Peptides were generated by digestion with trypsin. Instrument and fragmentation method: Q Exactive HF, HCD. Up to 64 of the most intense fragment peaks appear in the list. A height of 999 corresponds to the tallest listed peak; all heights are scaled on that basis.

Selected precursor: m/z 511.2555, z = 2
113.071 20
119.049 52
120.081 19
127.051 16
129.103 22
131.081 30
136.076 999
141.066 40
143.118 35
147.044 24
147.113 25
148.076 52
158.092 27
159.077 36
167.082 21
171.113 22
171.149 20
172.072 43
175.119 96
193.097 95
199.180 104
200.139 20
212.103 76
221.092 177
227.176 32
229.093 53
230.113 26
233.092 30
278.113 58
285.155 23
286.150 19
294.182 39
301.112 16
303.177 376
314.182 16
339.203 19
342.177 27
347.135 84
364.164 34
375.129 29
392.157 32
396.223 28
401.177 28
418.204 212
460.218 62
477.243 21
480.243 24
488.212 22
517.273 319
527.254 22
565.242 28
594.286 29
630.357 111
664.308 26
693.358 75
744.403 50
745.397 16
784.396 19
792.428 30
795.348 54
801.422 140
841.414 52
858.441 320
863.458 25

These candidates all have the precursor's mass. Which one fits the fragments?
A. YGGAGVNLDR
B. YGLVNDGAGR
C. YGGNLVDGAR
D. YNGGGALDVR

C.

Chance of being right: 99%
Identified fragments: 136.076 Imm-Y | 303.177 y3 | 858.441 y9 | 517.273 y5 | 418.204 y4 | 221.092 b2 | 801.422 y8 | 630.357 y6 | 175.119 y1 | 193.097 a2 | 278.113 b3 | 229.093 GGN internal | 841.414 y9-NH3 | 744.403 y7 | 172.072 GN internal | 364.164 a4 | 392.157 b4 | 375.129 b4-NH3 | 401.177 y4-NH3 | 342.177 GGNL internal | 158.092 y1-NH3 | 285.155 GNL internal | 488.212 b5-NH3 | 286.150 y3-NH3 | 784.396 y8-NH3